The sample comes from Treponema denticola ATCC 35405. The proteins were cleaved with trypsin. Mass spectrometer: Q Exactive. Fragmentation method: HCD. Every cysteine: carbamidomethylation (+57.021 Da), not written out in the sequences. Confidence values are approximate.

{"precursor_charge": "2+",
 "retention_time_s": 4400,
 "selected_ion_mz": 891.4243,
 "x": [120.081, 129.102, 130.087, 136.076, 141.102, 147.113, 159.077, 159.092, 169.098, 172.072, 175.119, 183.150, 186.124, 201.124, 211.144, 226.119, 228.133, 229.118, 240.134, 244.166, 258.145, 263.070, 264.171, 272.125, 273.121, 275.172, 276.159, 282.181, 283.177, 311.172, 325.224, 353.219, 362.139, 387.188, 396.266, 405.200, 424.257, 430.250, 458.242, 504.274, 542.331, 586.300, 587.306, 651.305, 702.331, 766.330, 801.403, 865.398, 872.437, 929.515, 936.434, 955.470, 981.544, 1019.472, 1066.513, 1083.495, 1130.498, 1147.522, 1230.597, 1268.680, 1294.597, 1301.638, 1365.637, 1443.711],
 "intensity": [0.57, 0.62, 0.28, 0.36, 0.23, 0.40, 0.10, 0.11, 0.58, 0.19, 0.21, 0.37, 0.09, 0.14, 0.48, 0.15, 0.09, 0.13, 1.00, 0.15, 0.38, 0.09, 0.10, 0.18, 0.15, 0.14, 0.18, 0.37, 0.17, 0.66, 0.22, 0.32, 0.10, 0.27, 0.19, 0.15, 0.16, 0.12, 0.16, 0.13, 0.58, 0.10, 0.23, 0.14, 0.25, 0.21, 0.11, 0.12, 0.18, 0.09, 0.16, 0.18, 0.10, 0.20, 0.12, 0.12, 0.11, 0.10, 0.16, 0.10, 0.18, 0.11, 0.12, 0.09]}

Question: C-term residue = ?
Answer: Lysine, K.

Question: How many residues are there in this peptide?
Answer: The peptide is 16 residues long.

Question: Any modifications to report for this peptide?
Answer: The answer is yes: oxidation on M8 and oxidation on M12.

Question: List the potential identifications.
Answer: LPAAAFQM[Oxidation]AVDM[Oxidation]VEEK [high]

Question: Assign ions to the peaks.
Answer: int. PAA at 240.134; int. PAAA at 311.172; y1-H2O at 129.102; immonium F at 120.081; b2 at 211.144; y1 at 147.113; y2-H2O at 258.145; b3 at 282.181; a2 at 183.150; b4 at 353.219; y1-NH3 at 130.087; y3-H2O at 387.188; y6-CH4SO at 702.331; y5-CH4SO at 587.306; a4 at 325.224; y6 at 766.330; y9-CH4SO at 1019.472; y8-CH4SO at 872.437; y2 at 276.159; y11-CH4SO at 1294.597; int. PAAAF at 458.242; y8 at 936.434; b5 at 424.257; y3 at 405.200; y5 at 651.305; y12-CH4SO at 1365.637; y7 at 865.398; y7-CH4SO at 801.403; b3-H2O at 264.171; int. VDM[Oxidation] at 362.139; int. PAAAFQ at 586.300

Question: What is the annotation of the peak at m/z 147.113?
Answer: m/z 147.113: y1, the last residue (K), charge 1+.

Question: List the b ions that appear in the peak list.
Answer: b2, b3, b4 and b5.

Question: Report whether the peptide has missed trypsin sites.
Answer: Zero.